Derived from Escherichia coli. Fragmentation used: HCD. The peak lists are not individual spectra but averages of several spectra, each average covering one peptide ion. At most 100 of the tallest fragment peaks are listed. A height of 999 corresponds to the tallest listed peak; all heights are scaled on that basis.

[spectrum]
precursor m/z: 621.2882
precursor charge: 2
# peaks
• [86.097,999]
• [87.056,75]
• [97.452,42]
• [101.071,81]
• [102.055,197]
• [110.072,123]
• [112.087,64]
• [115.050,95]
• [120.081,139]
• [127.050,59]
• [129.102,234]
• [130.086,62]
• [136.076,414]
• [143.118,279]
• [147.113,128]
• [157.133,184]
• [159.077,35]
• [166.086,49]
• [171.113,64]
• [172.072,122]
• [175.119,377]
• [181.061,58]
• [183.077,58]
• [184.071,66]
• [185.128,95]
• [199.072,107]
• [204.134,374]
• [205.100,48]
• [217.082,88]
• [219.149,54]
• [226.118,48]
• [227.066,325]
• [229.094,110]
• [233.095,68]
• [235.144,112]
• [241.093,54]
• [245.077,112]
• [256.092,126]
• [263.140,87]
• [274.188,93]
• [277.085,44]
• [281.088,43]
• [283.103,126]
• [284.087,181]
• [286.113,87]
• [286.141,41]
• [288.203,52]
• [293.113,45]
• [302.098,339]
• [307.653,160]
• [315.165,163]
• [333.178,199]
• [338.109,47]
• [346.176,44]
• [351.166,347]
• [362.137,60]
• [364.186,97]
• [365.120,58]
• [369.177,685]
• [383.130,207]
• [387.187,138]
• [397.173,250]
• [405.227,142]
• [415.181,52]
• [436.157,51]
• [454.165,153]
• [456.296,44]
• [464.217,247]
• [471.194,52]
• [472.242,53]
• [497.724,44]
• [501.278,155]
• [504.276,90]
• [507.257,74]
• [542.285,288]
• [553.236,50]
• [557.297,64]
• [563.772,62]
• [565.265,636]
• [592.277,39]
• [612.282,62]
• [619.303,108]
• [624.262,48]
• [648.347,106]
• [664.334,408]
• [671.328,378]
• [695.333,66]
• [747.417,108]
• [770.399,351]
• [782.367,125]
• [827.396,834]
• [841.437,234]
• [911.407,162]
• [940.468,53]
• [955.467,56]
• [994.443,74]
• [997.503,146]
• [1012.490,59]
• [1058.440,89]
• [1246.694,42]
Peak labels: 175.119 is y1, 274.188 is y2, 405.227 is y3, 542.285 is y4, 671.328 is y5, 770.399 is y6, 841.437 is y7, 115.050 is b2, 172.072 is b3, 229.094 is b4, 286.113 is b5, 383.130 is b6-H2O, 454.165 is b7-H2O, 553.236 is b8-H2O, 87.056 is a2, 612.282 is parent-H2O^2, 102.055 is immonium E, 110.072 is immonium H, 112.087 is immonium R-NH3
Peptide: GGGGGN[Deamidated]AVEHMVR
Probability: 0.99
Monoisotopic mass: 1240.5619 Da
Explained intensity: 21%
Cleavages seen: 11 of 12
Source protein: Cell division protein FtsZ (ftsZ, P0A9A6)
Likely also present: EDGIYVTMEGK (2+), giving 147.113 is y1, 204.134 is y2, 245.077 is b2, 302.098 is b3, 333.178 is y3, 415.181 is b4, 464.217 is y4, 565.265 is y5, 664.334 is y6, 827.396 is y7, 940.468 is y8, 997.503 is y9